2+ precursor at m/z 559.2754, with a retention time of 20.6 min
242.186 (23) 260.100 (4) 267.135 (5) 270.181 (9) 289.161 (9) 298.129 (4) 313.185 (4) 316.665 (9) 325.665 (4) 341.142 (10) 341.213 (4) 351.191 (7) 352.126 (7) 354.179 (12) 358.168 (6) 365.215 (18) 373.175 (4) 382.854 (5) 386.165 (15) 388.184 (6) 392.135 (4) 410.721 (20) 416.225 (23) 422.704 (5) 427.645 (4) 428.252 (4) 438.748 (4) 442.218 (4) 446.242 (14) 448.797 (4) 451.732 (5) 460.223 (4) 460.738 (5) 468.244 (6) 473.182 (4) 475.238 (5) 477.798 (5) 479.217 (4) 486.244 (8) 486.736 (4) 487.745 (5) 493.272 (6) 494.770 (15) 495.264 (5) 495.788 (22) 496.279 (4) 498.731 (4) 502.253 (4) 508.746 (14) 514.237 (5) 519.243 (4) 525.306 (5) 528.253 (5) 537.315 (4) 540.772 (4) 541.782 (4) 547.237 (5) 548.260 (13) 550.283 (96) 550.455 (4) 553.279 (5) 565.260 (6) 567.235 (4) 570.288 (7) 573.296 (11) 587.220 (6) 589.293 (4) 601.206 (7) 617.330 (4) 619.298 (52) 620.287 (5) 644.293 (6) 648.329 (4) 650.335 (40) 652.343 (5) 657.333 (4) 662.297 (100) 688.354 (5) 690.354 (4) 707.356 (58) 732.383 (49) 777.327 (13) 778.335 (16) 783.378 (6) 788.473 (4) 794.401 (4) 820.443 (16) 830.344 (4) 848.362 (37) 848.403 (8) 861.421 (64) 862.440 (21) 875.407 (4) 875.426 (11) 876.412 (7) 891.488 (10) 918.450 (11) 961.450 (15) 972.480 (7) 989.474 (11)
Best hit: (+57.02)-AQEIAMQNR
Assignment confidence: 40%
Assignments:
y2	289.16
a3	358.17
b3	386.17
y7-NH3^2	422.70
y8-H2O^2	486.24
y8-NH3^2	486.74
y4	548.26
b5	570.29
y5	619.30
y6	732.38
y7	861.42
y8	989.47

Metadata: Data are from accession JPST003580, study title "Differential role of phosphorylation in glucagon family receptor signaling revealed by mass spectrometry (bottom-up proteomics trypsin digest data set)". Taxonomy: Homo sapiens. Peptides were generated by digestion with trypsin.